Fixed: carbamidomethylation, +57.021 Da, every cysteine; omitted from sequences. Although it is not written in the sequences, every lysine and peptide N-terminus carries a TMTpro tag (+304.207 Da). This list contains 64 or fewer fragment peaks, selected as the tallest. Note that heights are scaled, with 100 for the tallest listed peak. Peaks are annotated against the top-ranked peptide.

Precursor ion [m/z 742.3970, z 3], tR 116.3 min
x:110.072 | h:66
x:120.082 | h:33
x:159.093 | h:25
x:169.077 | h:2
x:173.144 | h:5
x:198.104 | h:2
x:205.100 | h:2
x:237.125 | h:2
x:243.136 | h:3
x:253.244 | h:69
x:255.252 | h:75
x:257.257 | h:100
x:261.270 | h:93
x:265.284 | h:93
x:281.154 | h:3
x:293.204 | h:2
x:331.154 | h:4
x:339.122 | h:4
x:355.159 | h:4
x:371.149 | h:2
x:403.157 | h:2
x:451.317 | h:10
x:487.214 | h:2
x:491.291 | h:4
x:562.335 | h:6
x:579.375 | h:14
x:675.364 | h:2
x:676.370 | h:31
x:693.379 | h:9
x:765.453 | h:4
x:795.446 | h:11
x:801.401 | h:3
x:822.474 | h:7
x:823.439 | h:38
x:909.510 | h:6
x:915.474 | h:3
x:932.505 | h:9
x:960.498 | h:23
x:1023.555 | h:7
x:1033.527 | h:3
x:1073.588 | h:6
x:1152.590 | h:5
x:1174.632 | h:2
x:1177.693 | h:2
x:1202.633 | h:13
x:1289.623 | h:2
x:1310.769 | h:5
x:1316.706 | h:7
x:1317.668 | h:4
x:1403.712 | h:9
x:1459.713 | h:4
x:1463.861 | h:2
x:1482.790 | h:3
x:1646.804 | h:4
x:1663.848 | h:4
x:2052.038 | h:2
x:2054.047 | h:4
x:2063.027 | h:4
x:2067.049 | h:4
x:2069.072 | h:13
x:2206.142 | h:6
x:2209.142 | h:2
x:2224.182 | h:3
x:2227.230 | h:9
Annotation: 110.072 (imm(H)); 823.439 (b4); 120.082 (imm(F)); 676.370 (b3); 159.093 (imm(W)); 960.498 (b5); 579.375 (y2); 1202.633 (b7); 795.446 (a4); 451.317 (y1); 932.505 (a5); 1403.712 (b9); 822.474 (y4); 1023.555 (y6); 1073.588 (b6); 562.335 (b2); 909.510 (y5); 1152.590 (y7); 491.291 (b1); 765.453 (y3); 1646.804 (b11); 1663.848 (y11); 1174.632 (a7)
Rank 1: WANFHLENSGWQK
Conf.: near certain, 99%
Mods: only the fixed ones
Precursor error: +0.8 ppm
Matched intensity: 37%
Bond coverage: 12 of 12
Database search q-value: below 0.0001
Order not shown by the fragments: none

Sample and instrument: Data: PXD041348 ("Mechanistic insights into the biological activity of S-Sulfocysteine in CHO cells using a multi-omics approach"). Source species: Cricetulus griseus. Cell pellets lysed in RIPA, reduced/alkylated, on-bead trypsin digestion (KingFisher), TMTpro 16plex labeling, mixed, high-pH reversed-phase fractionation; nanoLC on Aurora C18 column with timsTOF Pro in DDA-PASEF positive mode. The sample: run type: fraction series; strain: CHO-K1 GS; material: cells; extract: tryptic peptides, high pH reversed-phase fraction; fraction: fraction 4. Protein digestion was performed with trypsin. These spectra were measured on timsTOF Pro.